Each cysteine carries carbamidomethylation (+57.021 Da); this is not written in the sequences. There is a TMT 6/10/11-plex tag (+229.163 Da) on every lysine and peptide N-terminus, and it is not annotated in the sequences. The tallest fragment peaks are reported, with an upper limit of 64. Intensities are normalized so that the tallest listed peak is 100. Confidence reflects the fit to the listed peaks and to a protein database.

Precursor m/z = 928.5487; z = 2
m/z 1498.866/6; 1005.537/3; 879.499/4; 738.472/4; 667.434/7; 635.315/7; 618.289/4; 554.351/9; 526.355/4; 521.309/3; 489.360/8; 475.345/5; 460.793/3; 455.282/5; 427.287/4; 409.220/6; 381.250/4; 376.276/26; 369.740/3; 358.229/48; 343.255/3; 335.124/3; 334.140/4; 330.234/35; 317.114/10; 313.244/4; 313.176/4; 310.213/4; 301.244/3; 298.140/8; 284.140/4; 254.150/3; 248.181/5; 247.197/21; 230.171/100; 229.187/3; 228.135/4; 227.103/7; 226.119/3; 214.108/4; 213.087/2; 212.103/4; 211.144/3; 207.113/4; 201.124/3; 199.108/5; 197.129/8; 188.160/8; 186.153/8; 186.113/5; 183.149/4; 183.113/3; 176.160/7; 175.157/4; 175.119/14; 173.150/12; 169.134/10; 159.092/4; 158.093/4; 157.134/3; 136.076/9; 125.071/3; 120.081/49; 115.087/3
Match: QPVLALSALVPEAYR
Est. probability: 0.99
Other candidates: none
PTMs: only the fixed ones
Molecular formula: C83[13C]4H143N20[15N]O23
Monoisotopic mass: 1855.0770 Da
Error: +3.1 ppm
Intensity explained: 50%
Source protein: glutamate synthase (ferredoxin) (EMIHUDRAFT_225692, R1DNU5)
Location: 248-262
Species: Emiliania huxleyi
Measured neutral mass: 1855.083 Da
Peak identities:
mz,ion
175.119,y1
409.220,y3
635.315,y5
1005.537,y9
1498.866,y14
358.229,b1
455.282,b2
554.351,b3
667.434,b4
738.472,b5
158.093,y1-NH3
618.289,y5-NH3
330.234,a1
427.287,a2
526.355,a3
298.140,int(PEA)
310.213,int(PVL)
381.250,int(PVLA)
136.076,Imm-Y
230.171,tag ion

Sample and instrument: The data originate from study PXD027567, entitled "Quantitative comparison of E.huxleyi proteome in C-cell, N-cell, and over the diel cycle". Material from Emiliania huxleyi was analysed. The peptides come from proteins digested with trypsin. Note that the data were acquired on Q Exactive HF with HCD fragmentation.